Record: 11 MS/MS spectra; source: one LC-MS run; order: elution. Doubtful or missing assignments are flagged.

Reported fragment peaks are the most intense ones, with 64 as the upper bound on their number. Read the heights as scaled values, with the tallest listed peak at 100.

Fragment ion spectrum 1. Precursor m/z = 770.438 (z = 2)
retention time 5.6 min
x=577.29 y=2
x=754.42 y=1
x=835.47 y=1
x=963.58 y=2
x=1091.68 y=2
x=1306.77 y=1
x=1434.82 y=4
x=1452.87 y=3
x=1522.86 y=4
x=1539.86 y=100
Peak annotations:
y6 577.29
b7 963.58
b8 1091.68
b11 1306.77
b12 1434.82
prec 1539.86
Interpretation: FRKFQKKKAGSQS (90%)

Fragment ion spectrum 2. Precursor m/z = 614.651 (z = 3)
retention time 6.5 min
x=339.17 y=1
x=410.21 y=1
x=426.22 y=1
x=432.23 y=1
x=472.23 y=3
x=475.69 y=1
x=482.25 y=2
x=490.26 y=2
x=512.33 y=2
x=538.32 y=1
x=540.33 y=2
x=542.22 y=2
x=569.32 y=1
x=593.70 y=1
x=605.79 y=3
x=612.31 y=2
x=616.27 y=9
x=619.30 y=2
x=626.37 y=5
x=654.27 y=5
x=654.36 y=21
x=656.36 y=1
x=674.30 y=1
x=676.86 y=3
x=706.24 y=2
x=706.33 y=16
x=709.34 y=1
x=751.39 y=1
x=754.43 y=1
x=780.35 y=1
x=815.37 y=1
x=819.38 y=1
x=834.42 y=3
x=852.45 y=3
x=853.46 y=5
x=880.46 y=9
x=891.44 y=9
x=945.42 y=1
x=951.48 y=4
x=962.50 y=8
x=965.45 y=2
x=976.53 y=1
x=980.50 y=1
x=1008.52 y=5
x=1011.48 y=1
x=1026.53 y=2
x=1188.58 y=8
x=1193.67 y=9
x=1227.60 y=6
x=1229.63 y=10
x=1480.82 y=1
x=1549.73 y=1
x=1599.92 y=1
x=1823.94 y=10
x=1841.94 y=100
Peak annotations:
b4-NH3 410.21
b9-NH3^2+ 432.23
y5 490.26
a5 512.33
b5 540.33
y6 619.30
a7 626.37
b7 654.36
b14^2+ 676.86
y7 706.33
y8 834.42
b9 880.46
y9 891.44
b10 951.48
y10 962.50
b11 1008.52
y12 1188.58
y13-H2O 1227.60
b16-H2O 1549.73
prec 1841.94
Interpretation: ARAQIGGPEAGKSEQSGAK (90%)

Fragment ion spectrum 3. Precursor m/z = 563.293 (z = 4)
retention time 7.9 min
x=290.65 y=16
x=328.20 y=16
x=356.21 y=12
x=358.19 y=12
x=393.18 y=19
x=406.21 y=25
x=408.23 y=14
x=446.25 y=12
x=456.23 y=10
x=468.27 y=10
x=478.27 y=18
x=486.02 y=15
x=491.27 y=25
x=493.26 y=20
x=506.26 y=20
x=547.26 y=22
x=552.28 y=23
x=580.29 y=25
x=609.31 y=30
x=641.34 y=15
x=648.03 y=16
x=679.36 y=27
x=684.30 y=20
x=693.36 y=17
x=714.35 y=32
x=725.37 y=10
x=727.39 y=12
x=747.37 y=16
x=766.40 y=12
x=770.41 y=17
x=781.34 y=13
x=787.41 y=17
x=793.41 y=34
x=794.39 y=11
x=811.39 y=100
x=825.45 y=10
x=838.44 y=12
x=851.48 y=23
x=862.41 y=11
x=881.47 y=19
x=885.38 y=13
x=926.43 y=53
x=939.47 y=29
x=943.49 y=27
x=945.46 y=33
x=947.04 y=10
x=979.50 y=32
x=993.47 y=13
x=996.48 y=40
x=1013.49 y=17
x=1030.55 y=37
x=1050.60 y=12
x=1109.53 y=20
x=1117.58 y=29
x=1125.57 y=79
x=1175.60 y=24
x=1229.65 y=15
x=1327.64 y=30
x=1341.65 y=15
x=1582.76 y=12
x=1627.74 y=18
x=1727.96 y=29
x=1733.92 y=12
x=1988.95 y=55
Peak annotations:
b5^2+ 290.65
a3 328.20
b5 580.29
b6 679.36
b7 766.40
y16-NH3^2+ 939.47
b9 996.48
y8 1013.49
prec^2+ 1125.57
b15 1727.96
Interpretation: RAQHSVSTEKIKAKYPDYE (90%)

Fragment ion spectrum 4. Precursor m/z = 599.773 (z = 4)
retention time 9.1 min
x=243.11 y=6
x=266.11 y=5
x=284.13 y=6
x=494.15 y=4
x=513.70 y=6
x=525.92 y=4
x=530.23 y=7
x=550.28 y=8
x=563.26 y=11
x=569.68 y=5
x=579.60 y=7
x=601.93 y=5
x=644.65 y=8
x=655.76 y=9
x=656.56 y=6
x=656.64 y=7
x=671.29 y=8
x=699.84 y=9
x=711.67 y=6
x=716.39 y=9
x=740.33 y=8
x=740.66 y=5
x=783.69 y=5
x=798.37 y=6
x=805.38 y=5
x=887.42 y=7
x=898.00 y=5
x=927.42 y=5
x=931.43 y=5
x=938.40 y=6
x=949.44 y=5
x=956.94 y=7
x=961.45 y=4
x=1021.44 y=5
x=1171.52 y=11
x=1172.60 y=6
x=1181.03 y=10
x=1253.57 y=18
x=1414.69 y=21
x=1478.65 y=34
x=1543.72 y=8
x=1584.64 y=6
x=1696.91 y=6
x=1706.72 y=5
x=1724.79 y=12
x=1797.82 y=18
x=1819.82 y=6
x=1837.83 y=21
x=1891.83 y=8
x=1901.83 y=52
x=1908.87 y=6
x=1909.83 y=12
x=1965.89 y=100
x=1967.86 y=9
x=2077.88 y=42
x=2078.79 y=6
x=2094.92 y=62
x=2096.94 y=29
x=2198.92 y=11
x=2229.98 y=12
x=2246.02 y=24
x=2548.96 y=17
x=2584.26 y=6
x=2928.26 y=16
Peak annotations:
y2 243.11
b3-H2O 284.13
y9^2+ 563.26
y13^2+ 805.38
y10 1253.57
y15-H2O 1819.82
y15 1837.83
y16-NH3 1891.83
y16 1908.87
y17 1965.89
y18 2094.92
Interpretation: [Acetyl]-ASTEGANNMPKQVEVRM[Oxidation]HDSH (90%)

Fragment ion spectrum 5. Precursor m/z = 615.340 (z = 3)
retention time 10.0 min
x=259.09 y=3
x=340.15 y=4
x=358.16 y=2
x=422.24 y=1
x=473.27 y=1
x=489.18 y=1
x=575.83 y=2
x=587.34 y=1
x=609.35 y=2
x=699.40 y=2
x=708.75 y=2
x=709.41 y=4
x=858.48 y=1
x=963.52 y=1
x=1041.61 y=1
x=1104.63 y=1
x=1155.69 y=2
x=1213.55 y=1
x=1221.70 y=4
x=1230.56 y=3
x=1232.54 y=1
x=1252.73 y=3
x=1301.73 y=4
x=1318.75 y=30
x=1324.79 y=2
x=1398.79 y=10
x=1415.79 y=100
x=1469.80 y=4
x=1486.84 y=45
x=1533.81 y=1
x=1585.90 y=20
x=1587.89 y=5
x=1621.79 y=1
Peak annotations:
b2 259.09
b3-H2O 340.15
b3 358.16
y10^2+ 575.83
y13-H2O^2+ 699.40
y11 1221.70
y12-NH3 1301.73
y12 1318.75
y13-NH3 1398.79
y13 1415.79
y14-NH3 1469.80
y14 1486.84
y15 1585.90
Interpretation: EEVAPPASGTRKARVLY (90%)

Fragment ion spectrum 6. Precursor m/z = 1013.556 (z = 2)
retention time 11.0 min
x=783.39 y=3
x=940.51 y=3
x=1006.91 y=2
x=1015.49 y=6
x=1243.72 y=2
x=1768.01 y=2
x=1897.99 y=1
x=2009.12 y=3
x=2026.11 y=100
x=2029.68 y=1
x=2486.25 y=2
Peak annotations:
b7 783.39
b17^2+ 940.51
y11 1243.72
y16 1768.01
prec 2026.11
Interpretation: [Acetyl]-SEPKAIDPKLSTTDRVVK (60%); or something else (40%)

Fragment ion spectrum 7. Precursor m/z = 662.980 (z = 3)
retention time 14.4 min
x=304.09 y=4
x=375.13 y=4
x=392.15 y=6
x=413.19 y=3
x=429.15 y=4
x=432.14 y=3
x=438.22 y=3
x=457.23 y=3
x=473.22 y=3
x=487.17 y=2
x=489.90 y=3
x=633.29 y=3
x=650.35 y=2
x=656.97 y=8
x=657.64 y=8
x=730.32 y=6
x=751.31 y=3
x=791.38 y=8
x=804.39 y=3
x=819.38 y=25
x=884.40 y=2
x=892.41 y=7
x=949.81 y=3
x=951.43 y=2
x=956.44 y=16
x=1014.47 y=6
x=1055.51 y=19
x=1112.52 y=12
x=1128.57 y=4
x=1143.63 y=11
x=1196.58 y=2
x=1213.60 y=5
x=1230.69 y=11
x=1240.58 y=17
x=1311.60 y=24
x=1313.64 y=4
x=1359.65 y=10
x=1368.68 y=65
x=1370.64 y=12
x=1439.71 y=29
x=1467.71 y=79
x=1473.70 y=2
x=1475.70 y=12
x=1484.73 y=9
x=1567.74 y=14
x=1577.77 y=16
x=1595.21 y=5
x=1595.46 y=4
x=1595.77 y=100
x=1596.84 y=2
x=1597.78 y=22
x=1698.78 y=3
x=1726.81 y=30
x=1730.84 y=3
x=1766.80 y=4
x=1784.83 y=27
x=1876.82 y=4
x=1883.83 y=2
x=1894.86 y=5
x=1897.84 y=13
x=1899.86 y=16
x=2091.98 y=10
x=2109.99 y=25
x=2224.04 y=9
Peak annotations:
y4-NH3 375.13
y4 392.15
b5 633.29
prec-H2O^3+ 656.97
y8-NH3 730.32
a7 791.38
b7 819.38
b17^2+ 892.41
b8 956.44
y11-NH3 1014.47
b9 1055.51
b10 1112.52
b11 1240.58
a14 1439.71
b14 1467.71
b15-H2O 1577.77
b15 1595.77
b16 1726.81
b17-NH3 1766.80
Interpretation: MRECISVHVGQAGVQMGNA (99%)

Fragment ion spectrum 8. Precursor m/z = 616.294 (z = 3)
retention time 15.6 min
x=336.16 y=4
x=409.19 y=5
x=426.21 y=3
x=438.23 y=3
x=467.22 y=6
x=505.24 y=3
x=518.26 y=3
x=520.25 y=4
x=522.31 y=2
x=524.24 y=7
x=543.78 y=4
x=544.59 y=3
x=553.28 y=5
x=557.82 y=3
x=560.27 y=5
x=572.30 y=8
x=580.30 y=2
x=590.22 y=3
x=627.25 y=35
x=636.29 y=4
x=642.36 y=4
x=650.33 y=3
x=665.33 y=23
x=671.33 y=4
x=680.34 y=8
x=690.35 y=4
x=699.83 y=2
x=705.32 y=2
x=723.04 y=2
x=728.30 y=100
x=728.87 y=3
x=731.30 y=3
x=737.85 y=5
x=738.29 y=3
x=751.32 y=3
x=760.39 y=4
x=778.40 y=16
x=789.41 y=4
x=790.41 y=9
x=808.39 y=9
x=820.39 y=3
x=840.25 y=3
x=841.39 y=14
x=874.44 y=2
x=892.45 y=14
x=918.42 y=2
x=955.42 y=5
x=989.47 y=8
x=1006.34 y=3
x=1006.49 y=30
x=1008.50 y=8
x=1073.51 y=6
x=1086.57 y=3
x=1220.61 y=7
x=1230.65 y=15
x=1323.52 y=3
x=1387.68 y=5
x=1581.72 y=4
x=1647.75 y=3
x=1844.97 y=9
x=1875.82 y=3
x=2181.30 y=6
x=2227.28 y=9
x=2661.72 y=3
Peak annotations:
int HSIE 467.22
b5-H2O 518.26
y4 524.24
y5 627.25
b6 665.33
y6 728.30
b7-H2O 760.39
b7 778.40
y7 841.39
b8-H2O 874.44
b8 892.45
y8 955.42
b9-NH3 989.47
b9 1006.49
b11 1220.61
Interpretation: TPHSIEINNITCDSFR (90%)

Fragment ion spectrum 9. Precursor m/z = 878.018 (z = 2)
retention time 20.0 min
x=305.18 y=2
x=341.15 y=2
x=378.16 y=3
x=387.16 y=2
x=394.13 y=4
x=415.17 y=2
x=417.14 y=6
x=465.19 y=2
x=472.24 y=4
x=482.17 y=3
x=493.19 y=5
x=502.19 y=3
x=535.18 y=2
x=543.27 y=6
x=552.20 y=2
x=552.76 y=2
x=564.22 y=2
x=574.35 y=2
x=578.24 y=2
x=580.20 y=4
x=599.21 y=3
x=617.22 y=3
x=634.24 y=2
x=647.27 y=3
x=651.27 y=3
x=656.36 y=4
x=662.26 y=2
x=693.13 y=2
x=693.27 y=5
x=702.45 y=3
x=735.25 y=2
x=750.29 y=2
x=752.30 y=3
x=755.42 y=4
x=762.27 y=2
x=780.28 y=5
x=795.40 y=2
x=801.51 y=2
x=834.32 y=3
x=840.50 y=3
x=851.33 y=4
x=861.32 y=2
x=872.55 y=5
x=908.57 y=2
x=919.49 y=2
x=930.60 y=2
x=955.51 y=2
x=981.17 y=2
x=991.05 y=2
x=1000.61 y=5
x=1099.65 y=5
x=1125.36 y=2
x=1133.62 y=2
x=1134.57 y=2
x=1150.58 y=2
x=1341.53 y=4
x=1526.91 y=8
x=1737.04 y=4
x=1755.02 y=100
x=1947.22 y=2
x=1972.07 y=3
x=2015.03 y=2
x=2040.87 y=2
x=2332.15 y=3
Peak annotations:
y3 305.18
b4 472.24
b5 543.27
y6 574.35
b6 656.36
y7 702.45
b7 755.42
y8 801.51
b16^2+ 840.50
y9 872.55
y10 1000.61
y11 1099.65
y15 1526.91
prec 1755.02
Interpretation: IDKDAIVQAVKGLVTKG (99%)

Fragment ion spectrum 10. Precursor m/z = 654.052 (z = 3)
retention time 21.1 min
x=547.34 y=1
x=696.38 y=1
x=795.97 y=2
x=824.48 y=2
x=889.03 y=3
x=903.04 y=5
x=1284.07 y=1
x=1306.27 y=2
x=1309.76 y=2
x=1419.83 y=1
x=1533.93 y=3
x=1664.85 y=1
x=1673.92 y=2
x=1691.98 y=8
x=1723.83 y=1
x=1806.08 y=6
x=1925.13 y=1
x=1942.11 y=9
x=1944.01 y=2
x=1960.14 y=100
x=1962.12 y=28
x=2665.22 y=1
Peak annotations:
b15^2+ 795.97
b17^2+ 903.04
b14 1533.93
b16 1691.98
prec 1960.14
Interpretation: [Acetyl]-AARRALKAVLVDLNGTLH (60%); or something else (40%)

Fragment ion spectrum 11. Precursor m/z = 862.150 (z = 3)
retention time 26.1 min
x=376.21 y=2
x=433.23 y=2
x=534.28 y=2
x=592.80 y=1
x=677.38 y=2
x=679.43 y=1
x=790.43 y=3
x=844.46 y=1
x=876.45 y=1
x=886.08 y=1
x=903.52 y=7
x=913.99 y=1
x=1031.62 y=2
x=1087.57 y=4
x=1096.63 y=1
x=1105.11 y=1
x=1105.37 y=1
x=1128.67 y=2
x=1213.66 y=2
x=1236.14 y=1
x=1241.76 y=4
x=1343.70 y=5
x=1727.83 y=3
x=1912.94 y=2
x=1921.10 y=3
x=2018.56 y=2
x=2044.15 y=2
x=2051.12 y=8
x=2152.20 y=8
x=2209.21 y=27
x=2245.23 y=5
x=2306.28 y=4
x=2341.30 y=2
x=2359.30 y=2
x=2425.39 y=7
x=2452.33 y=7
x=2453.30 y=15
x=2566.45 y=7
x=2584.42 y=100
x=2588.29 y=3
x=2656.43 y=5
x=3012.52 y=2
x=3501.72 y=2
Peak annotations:
b7 790.43
b8 903.52
b9 1031.62
b20^2+ 1105.11
b10 1128.67
b11 1241.76
y12 1343.70
b18 2051.12
b19 2152.20
b20 2209.21
y20 2245.23
b21 2306.28
y21-NH3 2341.30
b22 2453.30
prec 2584.42
Interpretation: [Acetyl]-ALLAEHLLKPLPADRQIETGPFL (90%)

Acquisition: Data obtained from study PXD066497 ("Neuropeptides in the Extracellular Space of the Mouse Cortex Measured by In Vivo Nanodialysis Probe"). Sample species: Mus musculus. No enzymatic digestion preceded the measurement of these peptides. The spectra were recorded on timsTOF Pro.